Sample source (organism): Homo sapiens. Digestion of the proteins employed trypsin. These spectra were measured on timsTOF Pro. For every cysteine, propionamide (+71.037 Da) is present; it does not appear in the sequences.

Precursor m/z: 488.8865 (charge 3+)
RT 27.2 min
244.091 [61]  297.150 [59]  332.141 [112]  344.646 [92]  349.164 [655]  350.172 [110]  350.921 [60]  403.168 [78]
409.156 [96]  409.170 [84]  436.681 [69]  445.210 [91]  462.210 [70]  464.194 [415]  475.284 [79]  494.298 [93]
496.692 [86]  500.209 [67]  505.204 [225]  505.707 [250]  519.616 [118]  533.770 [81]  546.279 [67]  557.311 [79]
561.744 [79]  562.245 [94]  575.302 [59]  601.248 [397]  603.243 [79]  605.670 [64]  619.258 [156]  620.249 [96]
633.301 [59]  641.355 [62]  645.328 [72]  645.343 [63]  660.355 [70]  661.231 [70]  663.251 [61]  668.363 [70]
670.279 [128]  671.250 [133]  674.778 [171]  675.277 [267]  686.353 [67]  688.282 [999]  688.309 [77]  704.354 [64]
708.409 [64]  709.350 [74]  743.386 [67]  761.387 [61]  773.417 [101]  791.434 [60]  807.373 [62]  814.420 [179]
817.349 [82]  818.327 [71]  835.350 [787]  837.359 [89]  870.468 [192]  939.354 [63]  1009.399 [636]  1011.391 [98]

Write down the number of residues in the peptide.
The peptide is 11 residues long.

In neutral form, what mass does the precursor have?
The expression (m/z − 1.00728) × 3 evaluates to 1463.638 Da.

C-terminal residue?
R, that is, arginine.

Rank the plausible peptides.
VQDICFSHDCR (prob. 0.99)

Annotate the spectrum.
244.091 internal-QD, 332.141 y(2)-NH3, 344.646 y(5)++, 349.164 y(2), 409.156 internal-CFS, 409.170 y(6)-H2O++, 464.194 y(3), 496.692 y(7)-NH3++, 505.204 y(7)++, 505.707 y(7)++ iso1, 561.744 y(8)++, 562.245 y(8)++ iso1, 601.248 y(4), 619.258 y(9)++, 670.279 y(5)-H2O, 671.250 y(5)-NH3, 674.778 y(10)-NH3++, 675.277 y(10)-NH3++ iso1, 688.282 y(5), 817.349 y(6)-H2O, 818.327 y(6)-NH3, 835.350 y(6), 1009.399 y(7)

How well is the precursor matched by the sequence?
The theoretical value, m/z 488.8835, yields a relative error of +6.2 ppm.

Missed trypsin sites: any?
It has none.

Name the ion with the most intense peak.
The ion at m/z 688.282 is y(5), corresponding to the last 5 residues (SHDCR), charge 1+.